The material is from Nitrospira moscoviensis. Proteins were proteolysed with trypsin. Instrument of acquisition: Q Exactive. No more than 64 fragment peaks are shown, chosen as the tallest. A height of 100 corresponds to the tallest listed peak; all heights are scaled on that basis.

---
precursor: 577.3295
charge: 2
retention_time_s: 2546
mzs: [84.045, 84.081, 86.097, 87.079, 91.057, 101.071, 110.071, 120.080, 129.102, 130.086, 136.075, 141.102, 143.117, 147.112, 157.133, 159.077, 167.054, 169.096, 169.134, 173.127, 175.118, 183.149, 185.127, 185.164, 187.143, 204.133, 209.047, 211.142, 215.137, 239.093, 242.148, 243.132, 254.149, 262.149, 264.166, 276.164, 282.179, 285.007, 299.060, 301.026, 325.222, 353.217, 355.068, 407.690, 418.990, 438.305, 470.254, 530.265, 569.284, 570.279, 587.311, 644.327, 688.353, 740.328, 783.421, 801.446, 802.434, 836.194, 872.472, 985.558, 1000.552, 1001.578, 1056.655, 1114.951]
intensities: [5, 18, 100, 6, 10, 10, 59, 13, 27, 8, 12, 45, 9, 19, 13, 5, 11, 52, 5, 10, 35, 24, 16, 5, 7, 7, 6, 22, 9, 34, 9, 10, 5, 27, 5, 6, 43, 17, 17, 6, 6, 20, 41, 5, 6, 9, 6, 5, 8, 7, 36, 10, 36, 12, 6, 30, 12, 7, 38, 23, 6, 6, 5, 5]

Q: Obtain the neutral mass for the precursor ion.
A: 1152.644 Da, which is the difference m/z − 1.00728 multiplied by 2.

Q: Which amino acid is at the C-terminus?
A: Arginine, i.e. R.

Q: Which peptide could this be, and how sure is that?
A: {"APLALTPVESR": "99%"}

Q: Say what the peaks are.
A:
84.045: imm. E-H2O
86.097: imm. L/I
141.102: a_2
157.133: int. LA-CO
169.096: b_2
175.118: y_1
183.149: int. PL-CO
185.127: int. LA
187.143: int. LT-CO
211.142: int. PL
215.137: int. LT
262.149: y_2
264.166: b_3-H2O
282.179: b_3
325.222: a_4
353.217: b_4
570.279: y_5-NH3
587.311: y_5
688.353: y_6
783.421: y_7-H2O
801.446: y_7
872.472: y_8
985.558: y_9

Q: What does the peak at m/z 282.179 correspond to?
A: The m/z 282.179 peak is b_3, meaning the first 3 residues (APL), charge 1+.

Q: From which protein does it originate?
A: Probable dual-specificity RNA methyltransferase RlmN (rlmN, A0A0K2GHY1), residues 350 to 360.